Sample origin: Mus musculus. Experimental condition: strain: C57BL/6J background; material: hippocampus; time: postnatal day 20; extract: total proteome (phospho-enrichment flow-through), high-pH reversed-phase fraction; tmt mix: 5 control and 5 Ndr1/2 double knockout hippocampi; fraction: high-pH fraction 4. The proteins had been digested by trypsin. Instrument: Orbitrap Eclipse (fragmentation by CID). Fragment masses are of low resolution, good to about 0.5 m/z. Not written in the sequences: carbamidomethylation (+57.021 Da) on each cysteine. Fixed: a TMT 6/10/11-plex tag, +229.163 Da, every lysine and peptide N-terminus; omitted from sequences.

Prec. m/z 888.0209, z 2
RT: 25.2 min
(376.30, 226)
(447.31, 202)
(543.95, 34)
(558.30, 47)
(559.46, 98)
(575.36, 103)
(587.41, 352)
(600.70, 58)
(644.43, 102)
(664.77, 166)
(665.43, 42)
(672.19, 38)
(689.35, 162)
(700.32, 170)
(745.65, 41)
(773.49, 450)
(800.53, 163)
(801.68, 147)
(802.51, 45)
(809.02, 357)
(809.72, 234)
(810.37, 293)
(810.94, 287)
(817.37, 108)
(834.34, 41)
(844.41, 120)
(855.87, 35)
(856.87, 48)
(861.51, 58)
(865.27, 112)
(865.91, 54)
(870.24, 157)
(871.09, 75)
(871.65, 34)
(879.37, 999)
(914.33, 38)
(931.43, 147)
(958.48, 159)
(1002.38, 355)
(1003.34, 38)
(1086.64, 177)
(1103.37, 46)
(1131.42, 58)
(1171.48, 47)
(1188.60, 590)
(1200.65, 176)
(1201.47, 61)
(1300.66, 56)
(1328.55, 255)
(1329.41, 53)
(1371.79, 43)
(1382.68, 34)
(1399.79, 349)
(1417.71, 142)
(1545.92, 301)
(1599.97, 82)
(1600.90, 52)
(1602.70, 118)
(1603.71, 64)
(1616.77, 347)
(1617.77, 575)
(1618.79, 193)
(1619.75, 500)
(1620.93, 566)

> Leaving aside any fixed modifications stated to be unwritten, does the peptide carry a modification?
No, nothing to report.

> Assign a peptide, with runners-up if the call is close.
#1 KGEANQNQAK, probability 99%

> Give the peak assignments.
376.30 -> y1, 447.31 -> y2, 543.95 -> b6(2+), 558.30 -> y3-NH3, 559.46 -> a1, 575.36 -> y3, 587.41 -> b1, 644.43 -> b2, 664.77 -> b8(2+), 689.35 -> y4, 700.32 -> b9(2+), 773.49 -> b3, 800.53 -> y5-NH3, 817.37 -> y5, 844.41 -> b4, 879.37 -> precursor-H2O(2+), 931.43 -> y6, 958.48 -> b5, 1002.38 -> y7, 1003.34 -> y7+i, 1086.64 -> b6, 1171.48 -> y9-NH3, 1188.60 -> y9, 1200.65 -> b7, 1201.47 -> b7+i, 1300.66 -> a8, 1371.79 -> a9, 1382.68 -> b9-NH3, 1399.79 -> b9

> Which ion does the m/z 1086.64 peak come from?
It is b6 at m/z 1086.64: the first 6 residues (KGEANQ), charge 1+.

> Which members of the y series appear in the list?
y1, y2, y3, y4, y5, y6, y7 and y9.

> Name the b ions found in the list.
b1, b2, b3, b4, b5, b6, b7, b8 and b9.